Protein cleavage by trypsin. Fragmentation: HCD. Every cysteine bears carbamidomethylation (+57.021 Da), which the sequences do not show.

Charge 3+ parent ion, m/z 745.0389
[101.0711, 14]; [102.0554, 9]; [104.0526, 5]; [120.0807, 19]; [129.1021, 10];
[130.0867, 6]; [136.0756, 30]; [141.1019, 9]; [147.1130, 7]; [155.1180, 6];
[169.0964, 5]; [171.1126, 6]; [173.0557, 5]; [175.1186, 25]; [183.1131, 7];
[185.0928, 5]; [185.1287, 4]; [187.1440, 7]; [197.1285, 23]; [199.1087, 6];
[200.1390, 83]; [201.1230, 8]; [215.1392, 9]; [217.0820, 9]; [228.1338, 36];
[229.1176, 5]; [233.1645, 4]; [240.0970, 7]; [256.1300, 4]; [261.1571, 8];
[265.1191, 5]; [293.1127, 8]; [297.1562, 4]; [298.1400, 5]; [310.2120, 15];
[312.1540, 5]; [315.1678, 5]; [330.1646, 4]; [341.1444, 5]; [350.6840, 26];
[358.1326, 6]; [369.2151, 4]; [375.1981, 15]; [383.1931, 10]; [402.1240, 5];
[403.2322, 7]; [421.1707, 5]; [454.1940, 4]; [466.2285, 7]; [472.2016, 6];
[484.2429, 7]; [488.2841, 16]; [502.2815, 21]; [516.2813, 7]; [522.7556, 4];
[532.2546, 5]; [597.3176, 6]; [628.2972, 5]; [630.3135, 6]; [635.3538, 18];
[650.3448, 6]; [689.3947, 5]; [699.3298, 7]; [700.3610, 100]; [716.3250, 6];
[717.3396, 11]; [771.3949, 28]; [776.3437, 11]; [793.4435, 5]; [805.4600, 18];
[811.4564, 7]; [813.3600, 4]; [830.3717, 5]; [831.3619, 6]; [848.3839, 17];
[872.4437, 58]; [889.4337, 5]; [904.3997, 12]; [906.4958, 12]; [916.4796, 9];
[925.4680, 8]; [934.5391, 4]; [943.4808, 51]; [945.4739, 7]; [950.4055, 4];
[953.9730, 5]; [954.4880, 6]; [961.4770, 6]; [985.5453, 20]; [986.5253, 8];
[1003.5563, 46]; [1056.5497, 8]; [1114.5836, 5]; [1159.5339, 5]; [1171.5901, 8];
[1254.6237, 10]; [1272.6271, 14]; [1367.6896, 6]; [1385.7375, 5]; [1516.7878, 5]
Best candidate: NISETTAMITDIATAPAEIDR 99%
PTMs: none
Elemental formula: C93H157N25O36S
Monoisotopic mass: 2232.0944 Da
Precursor mass error: +0.2 ppm
Explained intensity: 56%
Cleavages seen: 13 of 20
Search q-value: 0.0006
Neutral mass: 2232.095 Da
Peptide ends: one end was not made by the enzyme
Residues whose order the peaks leave open: N1-I2, E4-A7, P16-E18, I19-D20
Fragment annotation: 102.0554 [E immonium], 104.0526 [M immonium], 141.1019 [internal AP-CO], 169.0964 [internal AP], 175.1186 [y1], 183.1131 [internal IS-H2O], 185.1287 [internal IA], 187.1440 [internal IT-CO], 197.1285 [internal IT-H2O], 200.1390 [a2], 201.1230 [internal IS], 215.1392 [internal IT], 217.0820 [internal SE], 228.1338 [b2], 229.1176 [internal DI], 297.1562 [b3-H2O], 298.1400 [b3-NH3], 312.1540 [internal ISE-H2O], 315.1678 [b3], 330.1646 [internal ISE], 350.6840 [y6^2+], 403.2322 [y3], 628.2972 [b6-H2O], 699.3298 [b7-H2O], 700.3610 [y6], 717.3396 [b7], 771.3949 [y7], 830.3717 [b8-H2O], 831.3619 [b8-NH3], 848.3839 [b8], 872.4437 [y8], 925.4680 [y9-H2O], 943.4808 [y9], 961.4770 [b9], 1056.5497 [y10], 1159.5339 [b11-H2O], 1171.5901 [y11], 1254.6237 [y12-H2O], 1272.6271 [y12], 1367.6896 [y13-H2O], 1385.7375 [y13], 1516.7878 [y14]